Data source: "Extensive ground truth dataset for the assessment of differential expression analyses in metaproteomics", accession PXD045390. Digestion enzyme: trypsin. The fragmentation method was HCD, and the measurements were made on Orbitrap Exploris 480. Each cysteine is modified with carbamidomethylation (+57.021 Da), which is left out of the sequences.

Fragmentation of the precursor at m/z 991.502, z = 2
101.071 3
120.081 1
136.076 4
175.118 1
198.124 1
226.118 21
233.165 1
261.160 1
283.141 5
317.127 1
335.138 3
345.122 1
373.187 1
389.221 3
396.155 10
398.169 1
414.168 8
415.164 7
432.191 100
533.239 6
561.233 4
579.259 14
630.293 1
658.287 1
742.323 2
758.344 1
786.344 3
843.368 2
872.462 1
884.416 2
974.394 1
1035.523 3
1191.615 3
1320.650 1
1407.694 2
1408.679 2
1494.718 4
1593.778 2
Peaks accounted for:
y1 175.118
y7 872.462
y8 1035.523
y10 1191.615
y11 1320.650
y12 1407.694
y13 1494.718
y14 1593.778
b2 261.160
b3 389.221
a2 233.165
immonium Q 101.071
immonium F 120.081
immonium Y 136.076
Proposed peptide: LFQVSSEGVYQQLEQAR (confidence 0.90)
Theoretical neutral mass: 1980.9905 Da
Precursor neutral mass: 1980.989 Da
Residues the ladder does not order: L1-F2, G8-V9, Q11-A16